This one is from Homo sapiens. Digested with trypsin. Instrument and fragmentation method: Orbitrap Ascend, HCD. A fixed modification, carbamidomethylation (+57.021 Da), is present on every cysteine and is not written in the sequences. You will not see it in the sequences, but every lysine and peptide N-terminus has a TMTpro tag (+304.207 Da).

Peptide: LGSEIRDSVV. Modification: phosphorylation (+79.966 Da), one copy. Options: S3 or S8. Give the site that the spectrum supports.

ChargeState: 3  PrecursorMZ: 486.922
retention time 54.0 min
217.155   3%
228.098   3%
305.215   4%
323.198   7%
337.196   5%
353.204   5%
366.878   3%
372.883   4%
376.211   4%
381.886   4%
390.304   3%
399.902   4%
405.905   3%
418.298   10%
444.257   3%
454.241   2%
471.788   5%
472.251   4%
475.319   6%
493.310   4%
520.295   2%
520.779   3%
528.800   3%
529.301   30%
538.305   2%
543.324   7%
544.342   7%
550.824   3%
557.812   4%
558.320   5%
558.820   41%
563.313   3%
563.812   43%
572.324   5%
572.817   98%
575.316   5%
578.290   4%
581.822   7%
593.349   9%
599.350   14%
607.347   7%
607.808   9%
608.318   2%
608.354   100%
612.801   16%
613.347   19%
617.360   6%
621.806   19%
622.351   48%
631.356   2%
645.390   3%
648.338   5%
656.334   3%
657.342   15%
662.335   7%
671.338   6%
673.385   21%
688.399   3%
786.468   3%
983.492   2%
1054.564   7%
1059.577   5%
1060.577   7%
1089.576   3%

The site turns out to be S3: LGS(ph)EIRDSVV. b6++ at 520.779, y5 at 575.316 and b7++ at 578.290 can be explained by S3 but not by S8.

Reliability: very strong, 99%
Peak labels:
ion	m/z
y2	217.155
intact tag	305.215
a1	390.304
b1	418.298
b6-H3PO4++	471.788
y9-H3PO4++	472.251
b2	475.319
b6++	520.779
b7-H3PO4++	529.301
b3-H3PO4	544.342
b8-H3PO4++	572.817
y5	575.316
b7++	578.290
b8-H2O++	612.801
b8++	621.806
b9-H3PO4++	622.351
b9-H2O++	662.335
b9++	671.338
b4-H3PO4	673.385
y6	688.399
b5-H3PO4	786.468